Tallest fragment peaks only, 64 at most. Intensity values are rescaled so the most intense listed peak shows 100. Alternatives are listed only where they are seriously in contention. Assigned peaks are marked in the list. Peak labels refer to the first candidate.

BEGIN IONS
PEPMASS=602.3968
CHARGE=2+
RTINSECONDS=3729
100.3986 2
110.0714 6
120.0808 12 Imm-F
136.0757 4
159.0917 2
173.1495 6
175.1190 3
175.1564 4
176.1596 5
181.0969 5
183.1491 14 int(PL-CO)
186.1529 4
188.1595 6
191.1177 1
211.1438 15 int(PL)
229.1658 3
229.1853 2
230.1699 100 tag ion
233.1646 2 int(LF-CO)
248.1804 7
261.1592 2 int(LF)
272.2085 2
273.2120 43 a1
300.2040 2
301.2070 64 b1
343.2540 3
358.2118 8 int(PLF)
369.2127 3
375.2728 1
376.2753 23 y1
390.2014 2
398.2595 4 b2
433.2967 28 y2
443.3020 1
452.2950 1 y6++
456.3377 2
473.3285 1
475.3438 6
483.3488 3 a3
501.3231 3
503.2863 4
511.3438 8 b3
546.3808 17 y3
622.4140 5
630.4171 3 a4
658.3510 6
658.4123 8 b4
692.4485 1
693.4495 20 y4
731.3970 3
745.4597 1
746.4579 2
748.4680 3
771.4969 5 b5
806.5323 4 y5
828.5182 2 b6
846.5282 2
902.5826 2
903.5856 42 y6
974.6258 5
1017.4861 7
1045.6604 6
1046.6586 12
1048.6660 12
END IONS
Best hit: (tmt)-APLFLGK(tmt) 99%
Mods: a TMT 6/10/11-plex tag on the N-terminus and a TMT 6/10/11-plex tag on K7; Molecular formula: C53[13C]8H100N10[15N]2O12; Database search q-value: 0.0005; Source protein: Heterogeneous nuclear ribonucleoprotein U (HNRNPU, I3IY99); Position in protein: 483-489; Precursor neutral mass: 1202.779 Da

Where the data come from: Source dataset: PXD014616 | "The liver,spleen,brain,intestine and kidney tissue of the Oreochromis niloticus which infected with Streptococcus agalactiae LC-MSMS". Origin (species): Oreochromis niloticus niloticus. Experimental condition: fraction: 10. Digested with trypsin. Instrument used: Q Exactive. Fragmentation used: HCD.